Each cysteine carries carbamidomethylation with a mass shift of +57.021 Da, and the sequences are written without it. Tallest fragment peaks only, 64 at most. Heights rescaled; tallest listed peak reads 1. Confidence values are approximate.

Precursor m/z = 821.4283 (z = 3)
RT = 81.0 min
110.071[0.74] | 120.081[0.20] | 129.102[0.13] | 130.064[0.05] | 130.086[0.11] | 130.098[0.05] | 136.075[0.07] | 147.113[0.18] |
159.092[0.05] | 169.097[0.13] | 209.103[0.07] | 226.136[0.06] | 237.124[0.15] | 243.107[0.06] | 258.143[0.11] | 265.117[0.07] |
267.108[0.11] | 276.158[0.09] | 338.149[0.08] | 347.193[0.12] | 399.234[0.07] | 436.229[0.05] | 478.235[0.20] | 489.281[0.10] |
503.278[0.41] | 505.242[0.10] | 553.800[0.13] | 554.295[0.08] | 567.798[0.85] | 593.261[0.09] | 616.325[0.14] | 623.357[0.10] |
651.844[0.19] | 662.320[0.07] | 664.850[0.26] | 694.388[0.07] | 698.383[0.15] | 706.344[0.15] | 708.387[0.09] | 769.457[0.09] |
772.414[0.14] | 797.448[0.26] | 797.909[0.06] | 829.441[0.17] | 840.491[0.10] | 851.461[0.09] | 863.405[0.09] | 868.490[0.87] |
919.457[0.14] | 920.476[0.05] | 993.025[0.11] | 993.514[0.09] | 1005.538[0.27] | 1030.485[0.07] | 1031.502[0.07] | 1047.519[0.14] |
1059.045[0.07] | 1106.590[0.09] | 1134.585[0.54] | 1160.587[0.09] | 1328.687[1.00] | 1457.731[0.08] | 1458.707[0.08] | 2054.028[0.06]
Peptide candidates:
1. RLEGELVAHEPAIQNVLDMAEK [99%]
Theoretical neutral mass: 2461.2635 Da
Precursor mass error: -0.2 ppm
Protein: Spectrin alpha chain, erythrocytic 1 (SPTA1, P02549)
Observed mass: 2461.263 Da
Residues whose order the peaks leave open: R1-E3, G4-L6
Fragment assignments: 110.071 H immonium; 129.102 y1-H2O+; 130.086 y1-NH3+; 147.113 y1+; 169.097 int. PA; 209.103 int. AH; 243.107 int. QN; 258.143 y2-H2O+; 267.108 int. HE; 276.158 y2+; 338.149 int. AHE; 347.193 y3+; 399.234 b3+; 478.235 y4+; 503.278 b9++; 567.798 b10++; 593.261 y5+; 616.325 b11++; 651.844 b12++; 664.850 y12++; 698.383 b6+; 706.344 y6+; 708.387 b13++; 769.457 a7+; 772.414 b14++; 797.448 b7+; 797.909 y14++; 829.441 b15++; 840.491 a8+; 851.461 b8-NH3+; 868.490 b8+; 919.457 y8+; 993.025 b18++; 1005.538 b9+; 1030.485 y9-NH3+; 1047.519 y9+; 1106.590 a10+; 1134.585 b10+; 1160.587 y10+; 1328.687 y12+; 1457.731 y13+

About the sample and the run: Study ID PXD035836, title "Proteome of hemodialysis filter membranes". Species sampled: Homo sapiens. Conditions of this sample: material: hemodialysis membrane eluate; clinical group: end stage renal disease; treatment: hemodialysis; extract: chaotropic buffer elution; time: day 9; method: Orbitrap Exploris 480 with FAIMS. Cleaved with trypsin. Note that fragmentation was by HCD.